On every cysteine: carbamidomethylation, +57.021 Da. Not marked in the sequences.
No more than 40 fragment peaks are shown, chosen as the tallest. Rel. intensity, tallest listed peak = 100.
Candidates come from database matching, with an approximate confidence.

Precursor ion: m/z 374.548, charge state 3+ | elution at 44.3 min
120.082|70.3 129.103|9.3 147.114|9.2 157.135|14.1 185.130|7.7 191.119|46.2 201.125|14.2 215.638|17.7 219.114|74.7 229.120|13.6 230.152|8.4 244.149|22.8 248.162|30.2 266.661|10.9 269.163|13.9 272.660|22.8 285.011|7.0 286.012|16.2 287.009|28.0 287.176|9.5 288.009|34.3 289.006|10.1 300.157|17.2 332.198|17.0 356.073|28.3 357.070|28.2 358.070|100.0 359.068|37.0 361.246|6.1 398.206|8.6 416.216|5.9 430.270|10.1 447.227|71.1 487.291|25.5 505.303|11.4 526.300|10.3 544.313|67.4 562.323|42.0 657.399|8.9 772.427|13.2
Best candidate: FAIDIGGSLTK (near certain)
Mods: none
Theoretical neutral mass: 1120.6128 Da
Cleavages seen: 8 of 10
Neutral mass: 1120.622 Da
Peaks accounted for:
120.082|70.3(imm F) 129.103|9.3(y1-H2O) 147.114|9.2(y1) 157.135|14.1(int. AI-CO) 185.130|7.7(int. AI) 191.119|46.2(a2) 201.125|14.2(int. SL) 215.638|17.7(y4-H2O²⁺) 219.114|74.7(b2) 229.120|13.6(int. ID) 230.152|8.4(y2-H2O) 244.149|22.8(y5-H2O²⁺) 248.162|30.2(y2) 266.661|10.9(none) 269.163|13.9(none) 272.660|22.8(y6-H2O²⁺) 285.011|7.0(none) 286.012|16.2(none) 287.009|28.0(none) 287.176|9.5(none) 288.009|34.3(none) 289.006|10.1(none) 300.157|17.2(int. AID) 332.198|17.0(b3) 356.073|28.3(none) 357.070|28.2(none) 358.070|100.0(none) 359.068|37.0(none) 361.246|6.1(y3) 398.206|8.6(none) 416.216|5.9(none) 430.270|10.1(y4-H2O) 447.227|71.1(b4) 487.291|25.5(y5-H2O) 505.303|11.4(y5) 526.300|10.3(none) 544.313|67.4(y6-H2O) 562.323|42.0(y6) 657.399|8.9(y7-H2O) 772.427|13.2(y8-H2O)

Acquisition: The biological source of the sample is Homo sapiens. Proteins were cut into peptides with trypsin. Method used for fragmentation: HCD.